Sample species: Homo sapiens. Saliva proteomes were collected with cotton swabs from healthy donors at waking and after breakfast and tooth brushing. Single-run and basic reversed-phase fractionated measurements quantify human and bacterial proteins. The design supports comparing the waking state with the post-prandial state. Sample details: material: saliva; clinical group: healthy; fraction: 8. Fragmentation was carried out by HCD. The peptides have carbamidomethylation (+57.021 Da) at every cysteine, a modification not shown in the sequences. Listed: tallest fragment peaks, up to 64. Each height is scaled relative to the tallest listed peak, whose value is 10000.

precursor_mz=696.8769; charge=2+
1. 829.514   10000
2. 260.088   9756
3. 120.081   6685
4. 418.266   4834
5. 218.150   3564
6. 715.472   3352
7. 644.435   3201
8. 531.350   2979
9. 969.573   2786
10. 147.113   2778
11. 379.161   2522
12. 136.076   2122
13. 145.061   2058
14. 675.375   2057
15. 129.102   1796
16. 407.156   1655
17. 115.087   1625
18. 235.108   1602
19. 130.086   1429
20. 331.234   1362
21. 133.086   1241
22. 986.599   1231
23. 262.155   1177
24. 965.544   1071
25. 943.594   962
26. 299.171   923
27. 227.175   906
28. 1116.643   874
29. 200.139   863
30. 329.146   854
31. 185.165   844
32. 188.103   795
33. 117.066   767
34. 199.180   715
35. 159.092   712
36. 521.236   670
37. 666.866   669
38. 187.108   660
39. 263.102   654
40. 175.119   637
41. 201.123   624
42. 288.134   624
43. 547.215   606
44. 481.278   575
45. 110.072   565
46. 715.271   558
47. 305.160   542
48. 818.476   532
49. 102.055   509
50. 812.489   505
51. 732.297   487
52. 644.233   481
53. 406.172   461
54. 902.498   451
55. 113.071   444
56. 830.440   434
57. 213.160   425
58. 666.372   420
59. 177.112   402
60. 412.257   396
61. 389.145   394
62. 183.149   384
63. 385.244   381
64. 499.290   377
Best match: SGDFR[+0.9840]NALLSLAK
Estimated confidence: very high, 99%
Modifications: citrullination on R5 | Molecular formula: C61H101N17O20 | Explained intensity: 76% | Bonds covered: 11 of 12 | Protein: Annexin A1 (ANXA1, P04083) | Location: 173-185 | Order not fixed by the main ion series: S1-G2
Fragment matches: 117.066 a2+ | 120.081 Imm-F | 129.102 y1-H2O+ | 130.086 y1-NH3+ | 145.061 b2+ | 147.113 y1+ | 199.180 int LL-CO | 200.139 y2-H2O+ | 201.123 y2-NH3+ | 218.150 y2+ | 227.175 int LL | 235.108 int DF-CO | 260.088 b3+ | 263.102 int DF | 299.171 int NAL | 305.160 int FR[+0.9840] | 331.234 y3+ | 379.161 a4+ | 385.244 int ALLS | 389.145 b4-H2O+ | 407.156 b4+ | 412.257 int NALL | 418.266 y4+ | 531.350 y5+ | 547.215 b5-NH3+ | 644.435 y6+ | 715.472 y7+ | 732.297 b7-NH3+ | 812.489 y8-NH3+ | 829.514 y8+ | 969.573 y9-NH3+ | 986.599 y9+ | 1116.643 y10-NH3+